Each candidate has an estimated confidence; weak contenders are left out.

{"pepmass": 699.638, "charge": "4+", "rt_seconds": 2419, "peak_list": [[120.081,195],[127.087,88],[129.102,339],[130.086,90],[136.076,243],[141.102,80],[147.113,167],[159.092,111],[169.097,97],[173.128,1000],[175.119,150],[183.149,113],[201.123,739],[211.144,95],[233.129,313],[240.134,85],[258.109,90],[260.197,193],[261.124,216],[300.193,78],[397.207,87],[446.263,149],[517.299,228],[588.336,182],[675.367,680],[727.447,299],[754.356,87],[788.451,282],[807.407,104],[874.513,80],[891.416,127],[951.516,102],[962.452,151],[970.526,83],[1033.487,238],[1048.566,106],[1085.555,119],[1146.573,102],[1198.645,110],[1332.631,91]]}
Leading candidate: EVSKHDVLYIHVTLIPYISAAGELK, 0.90
Modifications: none
Chemical formula: C130H207N31O37
Calculated monoisotopic mass: 2794.5269 Da
Bond coverage: 9 of 24
Neutral mass: 2794.523 Da
Residues the ladder does not order: E1-I15, G22-E23
Annotation: 201.123 (a2); 675.367 (y7); 129.102 (y1-18); 233.129 (int PY-28); 788.451 (y8); 136.076 (Y immonium); 517.299 (y5); 261.124 (int PY); 260.197 (y2); 588.336 (y6); 147.113 (y1); 446.263 (y4); 183.149 (int IP-28); 1048.566 (y10); 951.516 (y9); 211.144 (int IP); 130.086 (y1-17); 258.109 (int AGE)

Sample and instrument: Peptides were generated by digestion with trypsin. Spectra from Q Exactive HF, fragmentation method HCD.